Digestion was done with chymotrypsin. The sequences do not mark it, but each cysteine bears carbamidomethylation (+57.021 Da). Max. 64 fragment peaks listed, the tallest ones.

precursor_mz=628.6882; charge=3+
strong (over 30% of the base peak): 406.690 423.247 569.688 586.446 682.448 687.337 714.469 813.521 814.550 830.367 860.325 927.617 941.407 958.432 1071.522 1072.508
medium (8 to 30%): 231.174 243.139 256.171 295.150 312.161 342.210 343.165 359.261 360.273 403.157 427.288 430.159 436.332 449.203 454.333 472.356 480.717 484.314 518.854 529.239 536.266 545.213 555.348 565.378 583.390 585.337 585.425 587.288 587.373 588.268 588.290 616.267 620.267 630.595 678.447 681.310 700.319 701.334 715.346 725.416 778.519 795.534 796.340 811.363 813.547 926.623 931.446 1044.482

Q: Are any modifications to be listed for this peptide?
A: No, there is none to report.

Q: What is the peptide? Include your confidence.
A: FPGENAVDQLVEIIKVL, probability 99%

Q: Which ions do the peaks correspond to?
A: 231.174 -> y2; 359.261 -> y3; 472.356 -> y4; 585.425 -> y5; 714.469 -> y6; 813.547 -> y7; 926.623 -> y8; 616.267 -> b6; 715.346 -> b7; 830.367 -> b8; 958.432 -> b9; 1071.522 -> b10; 795.534 -> y7-H2O; 941.407 -> b9-NH3; 484.314 -> internal EIIK; 814.550 -> y7 isotope

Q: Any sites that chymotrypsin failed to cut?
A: n = 1; after L10.